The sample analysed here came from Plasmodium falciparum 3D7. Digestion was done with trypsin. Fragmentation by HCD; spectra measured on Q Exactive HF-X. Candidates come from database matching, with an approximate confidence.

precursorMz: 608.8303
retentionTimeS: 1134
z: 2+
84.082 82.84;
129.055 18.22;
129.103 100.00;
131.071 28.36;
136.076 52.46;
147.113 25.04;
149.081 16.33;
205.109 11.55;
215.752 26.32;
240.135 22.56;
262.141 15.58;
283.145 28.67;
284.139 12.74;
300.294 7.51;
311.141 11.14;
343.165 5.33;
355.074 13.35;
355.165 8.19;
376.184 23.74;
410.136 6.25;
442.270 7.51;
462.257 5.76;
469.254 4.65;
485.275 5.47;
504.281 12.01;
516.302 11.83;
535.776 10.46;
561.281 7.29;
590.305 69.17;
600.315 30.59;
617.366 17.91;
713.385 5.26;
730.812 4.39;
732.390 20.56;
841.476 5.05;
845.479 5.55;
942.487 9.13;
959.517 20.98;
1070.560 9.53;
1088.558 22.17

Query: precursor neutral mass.
1215.646 Da, i.e. (m/z − 1.00728) × 2.

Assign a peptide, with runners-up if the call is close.
* KENIDLKNDK (99%)

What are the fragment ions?
K-NH3 immonium 84.08, y1-H2O 129.10, y1 147.11, b2-H2O 240.14, y2 262.14, internal-NID 343.17, b3-NH3 355.17, y3 376.18, b8-H2O²⁺ 469.25, b4 485.28, y4 504.28, b9²⁺ 535.78, precursor-NH3²⁺ 600.32, y5 617.37, b6 713.39, y6 732.39, b7 841.48, y7 845.48, y8-NH3 942.49, y8 959.52, b9 1070.56, y9 1088.56